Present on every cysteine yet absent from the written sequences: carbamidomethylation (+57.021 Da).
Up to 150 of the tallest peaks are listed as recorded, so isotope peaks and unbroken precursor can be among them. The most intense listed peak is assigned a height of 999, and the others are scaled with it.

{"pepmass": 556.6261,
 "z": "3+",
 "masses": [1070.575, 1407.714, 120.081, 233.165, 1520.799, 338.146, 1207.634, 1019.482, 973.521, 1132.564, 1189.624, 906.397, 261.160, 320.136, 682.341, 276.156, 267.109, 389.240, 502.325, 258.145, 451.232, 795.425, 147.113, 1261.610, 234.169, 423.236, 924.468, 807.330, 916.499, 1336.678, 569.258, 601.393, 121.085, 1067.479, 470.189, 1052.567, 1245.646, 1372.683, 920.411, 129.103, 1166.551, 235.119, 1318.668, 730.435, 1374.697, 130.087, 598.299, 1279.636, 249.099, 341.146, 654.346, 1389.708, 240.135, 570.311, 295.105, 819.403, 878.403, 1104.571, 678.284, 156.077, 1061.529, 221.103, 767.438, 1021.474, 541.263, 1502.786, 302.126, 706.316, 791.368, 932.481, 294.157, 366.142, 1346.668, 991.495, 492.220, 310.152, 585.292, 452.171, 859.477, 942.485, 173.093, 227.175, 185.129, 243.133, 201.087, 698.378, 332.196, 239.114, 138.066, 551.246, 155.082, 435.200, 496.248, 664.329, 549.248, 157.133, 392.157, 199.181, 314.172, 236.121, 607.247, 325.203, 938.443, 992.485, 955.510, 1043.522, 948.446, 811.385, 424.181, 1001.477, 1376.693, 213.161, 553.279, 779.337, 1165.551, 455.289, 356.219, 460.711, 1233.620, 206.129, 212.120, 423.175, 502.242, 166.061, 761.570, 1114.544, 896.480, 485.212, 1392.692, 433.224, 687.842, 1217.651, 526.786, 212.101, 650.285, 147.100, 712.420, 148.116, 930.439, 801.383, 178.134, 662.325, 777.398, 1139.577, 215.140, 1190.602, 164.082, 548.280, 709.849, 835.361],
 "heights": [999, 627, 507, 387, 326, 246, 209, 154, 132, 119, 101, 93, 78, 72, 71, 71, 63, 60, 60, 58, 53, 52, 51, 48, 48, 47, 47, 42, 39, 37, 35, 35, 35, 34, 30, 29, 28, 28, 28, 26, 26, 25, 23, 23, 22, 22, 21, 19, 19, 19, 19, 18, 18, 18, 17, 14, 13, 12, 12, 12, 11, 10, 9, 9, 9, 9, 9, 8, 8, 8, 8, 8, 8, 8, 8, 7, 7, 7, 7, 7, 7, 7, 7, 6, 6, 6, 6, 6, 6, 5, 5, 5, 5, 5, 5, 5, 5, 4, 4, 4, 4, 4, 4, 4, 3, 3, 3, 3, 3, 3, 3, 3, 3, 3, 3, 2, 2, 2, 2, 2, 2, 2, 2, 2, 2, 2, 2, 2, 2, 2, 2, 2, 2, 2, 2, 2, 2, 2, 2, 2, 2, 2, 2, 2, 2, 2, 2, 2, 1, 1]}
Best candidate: FLAEHPGGEEVLLEK
Confidence: 0.99
Other candidates: none close
Molecular formula: C76H118N18O24; Theoretical neutral mass: 1666.8566 Da; Mass error: -0.1 ppm; Backbone bonds with an ion: 14 of 14; Precursor neutral mass: 1666.856 Da; Residues the ladder does not order: none
Annotated peaks:
* 1070.575 = y10
* 1407.714 = y13
* 120.081 = immonium F
* 233.165 = a2
* 1520.799 = y14
* 338.146 = int(AEH)
* 1207.634 = y11
* 973.521 = y9
* 1189.624 = y11-H2O
* 261.160 = b2
* 320.136 = int(AEH-H2O)
* 276.156 = y2
* 267.109 = int(EH)
* 389.240 = y3
* 502.325 = y4
* 258.145 = y2-H2O
* 451.232 = int(LAEH)
* 147.113 = y1
* 234.169 = a2 isotope
* 916.499 = y8
* 1336.678 = y12
* 569.258 = int(PGGEEV)
* 601.393 = y5
* 121.085 = immonium F isotope
* 1067.479 = b10
* 470.189 = int(PGGEE)
* 1052.567 = y10-H2O
* 129.103 = y1-H2O
* 1166.551 = b11
* 235.119 = int(HP)
* 1318.668 = y12-H2O
* 730.435 = y6
* 1374.697 = b13-H2O
* 130.087 = y1-NH3
* 598.299 = b5
* 1279.636 = b12
* 249.099 = int(EH-H2O)
* 341.146 = int(PGGE)
* 1389.708 = y13-H2O
* 1502.786 = y14-H2O
* 859.477 = y7
* 173.093 = int(AE-CO)
* 227.175 = int(LL)
* 185.129 = int(LA)
* 243.133 = int(LE)
* 201.087 = int(AE)
* 332.196 = b3
* 239.114 = int(EH-CO)
* 155.082 = int(PG)
* 435.200 = int(AEHP)
* 157.133 = int(LA-CO)
* 199.181 = int(LL-CO)
* 314.172 = int(LAE)
* 236.121 = int(HP) isotope
* 938.443 = b9
* 955.510 = y9-H2O
* 213.161 = int(VL)
* 455.289 = int(EVLL)
* 356.219 = int(LLE)
* 526.786 = y10-H2O²⁺
* 712.420 = y6-H2O
* 148.116 = y1 isotope
* 215.140 = int(LE-CO)
* 1190.602 = y11-NH3

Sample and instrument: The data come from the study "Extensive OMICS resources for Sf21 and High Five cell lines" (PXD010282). The study's record names Spodoptera frugiperda and Trichoplusia ni. Sample conditions: strain: High Five; material: cells; extract: tryptic peptides, high pH reversed-phase prefractionated; method: MaxQuant Andromeda peak list, HCD FTMS. Proteins were cut into peptides with trypsin. Processing: isotope clusters collapsed and converted to charge 1; other peaks left as measured.